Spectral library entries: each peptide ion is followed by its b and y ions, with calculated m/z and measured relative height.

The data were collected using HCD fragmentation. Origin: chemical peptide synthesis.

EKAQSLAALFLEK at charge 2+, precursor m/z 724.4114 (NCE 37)
147.113: 48 <y1>,
258.145: 100 <b2>,
276.155: 53 <y2>,
329.182: 71 <b3>,
389.239: 57 <y3>,
400.219: 16 <b8^2>,
457.241: 5 <b4>,
496.295: 2 <y9^2>,
536.308: 79 <y4>,
649.392: 38 <y5>,
657.357: 5 <b6>,
659.890: 9 <y12^2>,
720.429: 40 <y6>,
728.394: 5 <b7>,
791.466: 47 <y7>,
799.431: 16 <b8>,
904.550: 24 <y8>,
912.515: 16 <b9>,
991.582: 47 <y9>,
1059.583: 7 <b10>,
1119.641: 14 <y10>,
1172.667: 2 <b11>,
1190.678: 31 <y11>

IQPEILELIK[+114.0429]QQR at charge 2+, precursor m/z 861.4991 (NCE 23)
175.119: 2 <y1>,
242.150: 13 <b2>,
303.178: 2 <y2>,
431.236: 6 <y3>,
468.245: 1 <b4>,
581.329: 3 <b5>,
673.374: 9 <y4>,
694.413: 3 <b6>,
740.928: 100 <y11^2>,
786.458: 6 <y5>,
804.957: 4 <y12^2>,
823.456: 3 <b7>,
899.542: 4 <y6>,
936.540: 6 <b8>,
1028.585: 6 <y7>,
1049.624: 6 <b9>,
1141.669: 8 <y8>,
1254.753: 1 <y9>,
1291.762: 4 <b10>,
1419.821: 2 <b11>,
1480.848: 17 <y11>,
1547.879: 2 <b12>

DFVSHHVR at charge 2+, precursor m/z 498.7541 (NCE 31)
175.119: 24 <y1>,
263.103: 57 <b2>,
274.187: 12 <y2>,
274.656: 17 <y4^2>,
318.172: 34 <y5^2>,
362.171: 10 <b3>,
367.706: 41 <y6^2>,
411.246: 30 <y3>,
441.241: 28 <y7^2>,
449.203: 3 <b4>,
548.305: 31 <y4>,
586.262: 3 <b5>,
635.337: 100 <y5>,
723.321: 5 <b6>,
734.406: 38 <y6>,
822.389: 3 <b7>

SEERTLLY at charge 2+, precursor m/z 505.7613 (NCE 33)
182.081: 79 <y1>,
217.082: 9 <b2>,
295.165: 15 <y2>,
302.140: 3 <b5^2>,
358.682: 3 <b6^2>,
502.226: 10 <b4>,
603.273: 28 <b5>,
665.398: 5 <y5>,
716.357: 100 <b6>,
794.441: 29 <y6>,
829.441: 67 <b7>,
923.483: 2 <y7>

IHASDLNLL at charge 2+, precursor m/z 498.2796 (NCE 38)
132.102: 27 <y1>,
245.186: 16 <y2>,
251.150: 69 <b2>,
262.627: 2 <b5^2>,
319.169: 1 <b6^2>,
322.187: 43 <b3>,
376.190: 2 <b7^2>,
409.219: 11 <b4>,
524.246: 100 <b5>,
637.330: 46 <b6>,
751.373: 50 <b7>,
864.457: 3 <b8>

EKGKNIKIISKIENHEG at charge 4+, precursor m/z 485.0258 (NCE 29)
205.082: 12 <y2>,
342.141: 12 <y3>,
349.659: 29 <y6^2>,
413.706: 12 <y7^2>,
423.238: 18 <y11^3>,
456.184: 18 <y4>,
457.222: 12 <y8^2>,
513.764: 41 <y9^2>,
560.653: 100 <y15^3>,
570.306: 65 <y10^2>,
578.340: 18 <b15^3>,
585.226: 47 <y5>,
603.351: 12 <y16^3>,
620.393: 12 <b11^2>,
634.354: 29 <y11^2>,
698.310: 24 <y6>,
747.917: 6 <y13^2>,
913.437: 12 <y8>

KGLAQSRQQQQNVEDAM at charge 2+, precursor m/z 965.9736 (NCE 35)
150.058: 14 <y1>,
186.124: 19 <b2>,
221.095: 9 <y2>,
299.208: 11 <b3>,
336.122: 3 <y3>,
370.245: 17 <b4>,
465.165: 5 <y4>,
498.303: 7 <b5>,
499.281: 6 <b9^2>,
563.310: 19 <b10^2>,
585.336: 3 <b6>,
627.339: 31 <b11^2>,
684.361: 100 <b12^2>,
733.895: 36 <b13^2>,
741.437: 11 <b7>,
798.416: 23 <b14^2>,
855.930: 45 <b15^2>,
869.495: 12 <b8>,
891.448: 11 <b16^2>,
997.554: 19 <b9>,
1125.612: 18 <b10>,
1253.671: 8 <b11>,
1367.714: 6 <b12>,
1433.644: 3 <y12>

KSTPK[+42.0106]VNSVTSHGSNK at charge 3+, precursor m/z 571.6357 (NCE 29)
147.113: 11 <y1>,
216.134: 7 <b2>,
261.156: 3 <y2>,
271.638: 5 <y5^2>,
292.674: 16 <b5^2>,
317.182: 11 <b3>,
365.678: 16 <y7^2>,
399.229: 3 <b7^2>,
405.209: 24 <y4>,
414.235: 3 <b4>,
415.212: 8 <y8^2>,
442.745: 32 <b8^2>,
458.728: 9 <y9^2>,
515.749: 12 <y10^2>,
542.268: 17 <y5>,
542.803: 4 <b10^2>,
565.283: 4 <y11^2>,
584.340: 20 <b5>,
586.320: 10 <b11^2>,
629.300: 26 <y6>,
650.336: 3 <y12^2>,
683.409: 20 <b6>,
698.863: 100 <y13^2>,
726.876: 4 <b14^2>,
730.348: 95 <y7>,
749.386: 30 <y14^2>,
783.897: 18 <b15^2>,
792.902: 31 <y15^2>,
797.452: 14 <b7>,
829.416: 16 <y8>,
884.484: 19 <b8>,
916.448: 17 <y9>,
983.552: 9 <b9>,
1030.491: 20 <y10>,
1129.560: 5 <y11>